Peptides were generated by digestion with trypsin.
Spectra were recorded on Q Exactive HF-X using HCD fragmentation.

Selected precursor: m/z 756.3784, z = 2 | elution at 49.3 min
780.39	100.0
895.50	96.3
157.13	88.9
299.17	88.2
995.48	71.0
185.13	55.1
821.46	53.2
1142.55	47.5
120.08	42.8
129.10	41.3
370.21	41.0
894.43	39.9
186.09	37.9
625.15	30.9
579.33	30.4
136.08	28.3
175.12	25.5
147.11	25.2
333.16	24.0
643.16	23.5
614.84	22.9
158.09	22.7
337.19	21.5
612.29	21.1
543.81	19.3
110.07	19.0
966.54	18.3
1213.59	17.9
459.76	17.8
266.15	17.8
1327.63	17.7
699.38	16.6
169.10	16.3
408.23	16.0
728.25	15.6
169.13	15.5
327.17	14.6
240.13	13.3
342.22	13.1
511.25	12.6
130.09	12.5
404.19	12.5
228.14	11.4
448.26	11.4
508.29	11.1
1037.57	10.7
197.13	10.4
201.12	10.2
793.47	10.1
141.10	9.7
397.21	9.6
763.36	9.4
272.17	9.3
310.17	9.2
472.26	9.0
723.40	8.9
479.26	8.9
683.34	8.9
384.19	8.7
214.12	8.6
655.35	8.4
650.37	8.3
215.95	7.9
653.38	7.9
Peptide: AINAFTNPATNSYK [more likely than not, 65%]; else ALNAFTNPATNSYK [less likely, 30%]
These differ only by I and L, which have the same mass.
Observed mass: 1510.742 Da
Assignments (first sequence): 120.08 imm F, 129.10 y1-H2O, 130.09 y1-NH3, 136.08 imm Y, 141.10 int(PA-CO), 147.11 y1, 157.13 a2, 158.09 int(NA-CO), 169.10 int(PA), 185.13 b2, 186.09 int(NA), 228.14 int(IN), 299.17 b3, 310.17 y2, 333.16 int(NAF), 342.22 a4, 370.21 b4, 384.19 int(TNPA), 397.21 y3, 511.25 y4, 612.29 y5, 683.34 y6, 763.36 y7-NH3, 780.39 y7, 894.43 y8, 995.48 y9, 1142.55 y10, 1213.59 y11, 1327.63 y12